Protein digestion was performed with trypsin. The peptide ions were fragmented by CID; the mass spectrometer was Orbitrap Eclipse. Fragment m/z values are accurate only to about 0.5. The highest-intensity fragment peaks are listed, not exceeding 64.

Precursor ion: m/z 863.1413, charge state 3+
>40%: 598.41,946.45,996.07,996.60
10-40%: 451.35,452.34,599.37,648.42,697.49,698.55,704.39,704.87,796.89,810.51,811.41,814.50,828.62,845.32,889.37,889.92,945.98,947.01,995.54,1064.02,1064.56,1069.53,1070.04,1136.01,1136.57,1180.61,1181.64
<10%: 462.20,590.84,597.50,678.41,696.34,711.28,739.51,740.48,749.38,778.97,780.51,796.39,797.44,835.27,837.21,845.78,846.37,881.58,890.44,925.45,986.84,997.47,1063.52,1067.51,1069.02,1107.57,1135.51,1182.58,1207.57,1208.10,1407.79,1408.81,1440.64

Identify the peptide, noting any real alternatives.
(tmtpro)-FPVSM(ox)GQLPENADALVFK(tmtpro) [confident]

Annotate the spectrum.
451.35  y1
598.41  y2
599.37  y2 13C
648.42  b3
697.49  y3
698.55  y3 13C
704.87  y10 2+
796.89  b12 2+
810.51  y4
881.58  y5
889.92  b14 2+
946.45  b15 2+
995.54  b16 2+
996.60  y6
997.47  y6 13C
1069.53  b17 2+
1180.61  b8
1181.64  y8
1182.58  y8 13C
1407.79  y10

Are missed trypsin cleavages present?
Missed cleavages: none.